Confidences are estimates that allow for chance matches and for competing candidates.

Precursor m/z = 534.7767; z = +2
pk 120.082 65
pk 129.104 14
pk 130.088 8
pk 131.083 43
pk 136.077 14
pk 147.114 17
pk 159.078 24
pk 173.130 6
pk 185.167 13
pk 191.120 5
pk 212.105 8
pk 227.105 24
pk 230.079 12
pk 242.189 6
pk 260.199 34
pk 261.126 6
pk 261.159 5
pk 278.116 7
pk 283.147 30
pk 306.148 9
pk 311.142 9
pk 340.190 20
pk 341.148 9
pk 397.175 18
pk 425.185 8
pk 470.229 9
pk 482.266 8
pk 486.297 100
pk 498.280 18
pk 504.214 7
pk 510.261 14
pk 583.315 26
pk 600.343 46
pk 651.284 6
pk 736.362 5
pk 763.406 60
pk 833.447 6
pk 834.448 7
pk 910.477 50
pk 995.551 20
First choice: SAFYNPEIK
Estimated probability: 0.99
Calculated mass: 1067.5288 Da | Mass error: +9.4 ppm | Intensity explained: 80% | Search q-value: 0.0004 | Observed mass: 1067.539 Da | Residues whose order the peaks leave open: S1-A2, P6-E7
Interpreted peaks: 147.114 [y1], 260.199 [y2], 486.297 [y4], 600.343 [y5], 763.406 [y6], 910.477 [y7], 159.078 [b2], 306.148 [b3], 129.104 [y1-18], 130.088 [y1-17], 242.189 [y2-18], 583.315 [y5-17], 131.083 [a2], 212.105 [int. NP], 227.105 [int. PE], 278.116 [int. YN], 283.147 [int. FY-28], 311.142 [int. FY], 340.190 [int. PEI], 341.148 [int. NPE], 425.185 [int. FYN], 504.214 [int. YNPE], 120.082 [F immonium], 136.077 [Y immonium]

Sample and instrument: The protease used was trypsin. Instrument: Orbitrap Fusion Lumos; fragmentation: HCD.